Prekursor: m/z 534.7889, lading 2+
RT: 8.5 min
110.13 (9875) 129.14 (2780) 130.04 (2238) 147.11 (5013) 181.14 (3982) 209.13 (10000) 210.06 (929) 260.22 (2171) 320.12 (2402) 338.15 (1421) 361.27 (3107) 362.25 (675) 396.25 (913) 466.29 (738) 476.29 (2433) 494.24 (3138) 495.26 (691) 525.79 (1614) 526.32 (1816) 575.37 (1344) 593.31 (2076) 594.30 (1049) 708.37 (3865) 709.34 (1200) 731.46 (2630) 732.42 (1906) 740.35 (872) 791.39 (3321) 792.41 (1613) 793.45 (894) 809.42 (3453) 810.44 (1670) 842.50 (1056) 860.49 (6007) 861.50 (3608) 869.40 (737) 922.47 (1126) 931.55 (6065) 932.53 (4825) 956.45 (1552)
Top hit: HAEGVVDTLK (0.99)
Modifications: none
Intensity explained: 74%
From protein: Succinate--CoA ligase (ADP-forming) (Nmar_1123, A9A4P1)
Protein positions: 159-168
Species: Nitrosopumilus maritimus
Fragment ions: y(1) = 147.11, y(2) = 260.22, y(3) = 361.27, y(4) = 476.29, y(5) = 575.37, y(7) = 731.46, y(8) = 860.49, y(9) = 931.55, b(2) = 209.13, b(3) = 338.15, b(5) = 494.24, b(6) = 593.31, b(7) = 708.37, b(8) = 809.42, b(9) = 922.47, y(1)-H2O = 129.14, y(8)-H2O = 842.50, b(3)-H2O = 320.12, b(8)-H2O = 791.39, a(2) = 181.14, parent-H2O²⁺ = 525.79, y(3) iso1 = 362.25, b(5) iso1 = 495.26, b(6) iso1 = 594.30, b(7) iso1 = 709.34, b(8)-H2O iso1 = 792.41, b(8) iso1 = 810.44, y(8) iso1 = 861.50

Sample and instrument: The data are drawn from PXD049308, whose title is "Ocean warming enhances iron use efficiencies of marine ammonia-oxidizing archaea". Taxon: Nitrosopumilus maritimus SCM1. Protease used: trypsin. Spectra were acquired on Orbitrap Fusion. MS2 resolution: low (0.5 m/z tolerance).